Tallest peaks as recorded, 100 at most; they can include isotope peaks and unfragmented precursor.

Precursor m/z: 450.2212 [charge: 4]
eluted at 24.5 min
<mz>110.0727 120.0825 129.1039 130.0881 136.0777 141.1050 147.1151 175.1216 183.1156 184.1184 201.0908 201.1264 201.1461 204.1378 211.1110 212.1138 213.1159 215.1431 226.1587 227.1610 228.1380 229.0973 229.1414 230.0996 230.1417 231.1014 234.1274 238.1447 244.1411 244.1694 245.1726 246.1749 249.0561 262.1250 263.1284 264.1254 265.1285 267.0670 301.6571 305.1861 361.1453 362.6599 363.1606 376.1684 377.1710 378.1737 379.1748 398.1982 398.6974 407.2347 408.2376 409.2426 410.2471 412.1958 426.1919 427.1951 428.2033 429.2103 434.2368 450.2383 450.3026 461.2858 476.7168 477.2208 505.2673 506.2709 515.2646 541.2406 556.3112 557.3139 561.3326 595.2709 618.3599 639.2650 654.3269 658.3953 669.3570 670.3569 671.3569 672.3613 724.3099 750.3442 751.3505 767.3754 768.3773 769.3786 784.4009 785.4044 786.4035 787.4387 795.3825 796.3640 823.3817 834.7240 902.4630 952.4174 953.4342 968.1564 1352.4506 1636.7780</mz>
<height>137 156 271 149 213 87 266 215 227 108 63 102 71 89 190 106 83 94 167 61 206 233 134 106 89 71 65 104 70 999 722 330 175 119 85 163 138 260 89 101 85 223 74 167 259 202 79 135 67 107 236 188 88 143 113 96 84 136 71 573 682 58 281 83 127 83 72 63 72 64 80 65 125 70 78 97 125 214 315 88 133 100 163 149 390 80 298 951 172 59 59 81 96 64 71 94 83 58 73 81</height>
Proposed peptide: REHGDEVEVELAETGK
Conf.: high
Mods: none
Elemental formula: C74H120N22O30
Mass error: +0.9 ppm
Intensity explained: 16%
Interpreted peaks: 110.0727 (H immonium); 129.1039 (y1-H2O); 130.0881 (y1-NH3); 147.1151 (y1); 204.1378 (y2); 305.1861 (y3); 362.6599 (b6++); 363.1606 (b6++ iso1); 412.1958 (b7++); 434.2368 (y4); 476.7168 (b8++); 477.2208 (b8++ iso1); 505.2673 (y5); 506.2709 (y5 iso1); 595.2709 (b5); 618.3599 (y6); 724.3099 (b6); 795.3825 (a7); 823.3817 (b7); 952.4174 (b8)

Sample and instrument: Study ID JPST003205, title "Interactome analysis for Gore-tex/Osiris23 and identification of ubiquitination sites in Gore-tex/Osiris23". Source species: Drosophila melanogaster. S2 cells transfected with HA- or Flag-tagged Gox; RIPA lysis; immunoprecipitation with antibody magnetic beads; digestion; nanoLC C18 with LTQ-Orbitrap Velos Pro (CID, experiment 1) or Orbitrap Eclipse with Aurora column (HCD, experiments 2-3), data-dependent. The sample: strain: Schneider 2 (S2) cells; material: cultured cells; medium: Sf-900II serum-free medium. Cleaved with trypsin.